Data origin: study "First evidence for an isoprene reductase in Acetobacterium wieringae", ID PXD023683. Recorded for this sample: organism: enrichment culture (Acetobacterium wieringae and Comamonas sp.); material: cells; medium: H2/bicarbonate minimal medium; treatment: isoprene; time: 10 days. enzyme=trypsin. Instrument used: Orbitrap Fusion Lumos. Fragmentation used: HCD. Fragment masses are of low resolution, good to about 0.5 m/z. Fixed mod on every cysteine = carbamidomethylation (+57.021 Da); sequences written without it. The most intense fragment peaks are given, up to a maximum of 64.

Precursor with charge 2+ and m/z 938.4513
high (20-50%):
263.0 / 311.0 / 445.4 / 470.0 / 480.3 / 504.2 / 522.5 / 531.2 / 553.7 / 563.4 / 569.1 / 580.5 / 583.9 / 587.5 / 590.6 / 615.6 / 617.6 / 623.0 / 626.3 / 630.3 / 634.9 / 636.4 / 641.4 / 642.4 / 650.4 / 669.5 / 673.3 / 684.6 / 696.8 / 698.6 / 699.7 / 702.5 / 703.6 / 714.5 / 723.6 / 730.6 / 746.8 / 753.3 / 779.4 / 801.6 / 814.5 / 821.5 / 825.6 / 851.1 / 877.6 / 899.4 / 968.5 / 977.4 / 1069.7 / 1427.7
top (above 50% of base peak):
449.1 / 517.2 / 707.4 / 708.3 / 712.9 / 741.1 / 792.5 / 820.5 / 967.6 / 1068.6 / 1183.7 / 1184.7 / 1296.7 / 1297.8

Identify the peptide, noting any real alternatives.
ADFDMLDTFIANYAIR, near certain

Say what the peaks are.
mz,ion
636.4,y5
707.4,y6 +A
820.5,y7 +I
967.6,y8 +F
1068.6,y9 +T
1183.7,y10 +D
1296.7,y11 +L
1427.7,y12 +M
714.5,y12++
449.1,b4
821.5,y7 isotope
968.5,y8 isotope
1069.7,y9 isotope
1297.8,y11 isotope

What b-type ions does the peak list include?
b4.